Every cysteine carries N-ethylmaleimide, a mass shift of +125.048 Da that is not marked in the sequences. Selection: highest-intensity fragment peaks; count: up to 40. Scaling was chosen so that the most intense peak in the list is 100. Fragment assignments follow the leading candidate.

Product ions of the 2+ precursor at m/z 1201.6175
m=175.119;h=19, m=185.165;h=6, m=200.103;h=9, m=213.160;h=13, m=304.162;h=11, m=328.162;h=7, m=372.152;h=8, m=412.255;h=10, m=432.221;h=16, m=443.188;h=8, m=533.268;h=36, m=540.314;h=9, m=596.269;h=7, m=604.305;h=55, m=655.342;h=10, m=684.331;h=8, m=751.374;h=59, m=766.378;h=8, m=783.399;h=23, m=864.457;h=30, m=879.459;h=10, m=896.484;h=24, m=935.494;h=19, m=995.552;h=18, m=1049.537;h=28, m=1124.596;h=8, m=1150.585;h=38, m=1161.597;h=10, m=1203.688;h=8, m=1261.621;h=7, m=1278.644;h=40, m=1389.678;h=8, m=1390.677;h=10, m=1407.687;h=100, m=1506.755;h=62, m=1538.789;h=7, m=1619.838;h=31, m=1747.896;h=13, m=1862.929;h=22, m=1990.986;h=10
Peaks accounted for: y1 = 175.119 | y2 = 304.162 | y3 = 432.221 | y4 = 533.268 | y5 = 604.305 | y6 = 751.374 | y7 = 864.457 | y8 = 935.494 | y9 = 1049.537 | y10 = 1150.585 | y11 = 1278.644 | y12 = 1407.687 | y13 = 1506.755 | y14 = 1619.838 | y15 = 1747.896 | y16 = 1862.929 | y17 = 1990.986 | b2 = 213.160 | b4 = 412.255 | b5 = 540.314 | b6 = 655.342 | b7 = 783.399 | b8 = 896.484 | b9 = 995.552 | b10 = 1124.596 | b14 = 1538.789 | y11-NH3 = 1261.621 | y12-H2O = 1389.678 | b7-NH3 = 766.378 | b8-NH3 = 879.459 | a2 = 185.165 | AQ internal = 200.103 | AQQ internal = 328.162 | QQD internal = 372.152 | AQQD internal = 443.188 | y12-H2O 13C = 1390.677
Peptide call: LVAQQDQLVEQTNALFATQER
Confidence: near certain
Modifications: none
Explained intensity: 96%
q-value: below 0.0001
Taxon: Drosophila melanogaster
Observed mass: 2401.220 Da

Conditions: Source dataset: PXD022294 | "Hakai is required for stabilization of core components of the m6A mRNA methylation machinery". The sample under study is from Drosophila melanogaster. Digestion protease: trypsin. Mass spectrometer: Q Exactive Plus. Fragmentation method: HCD.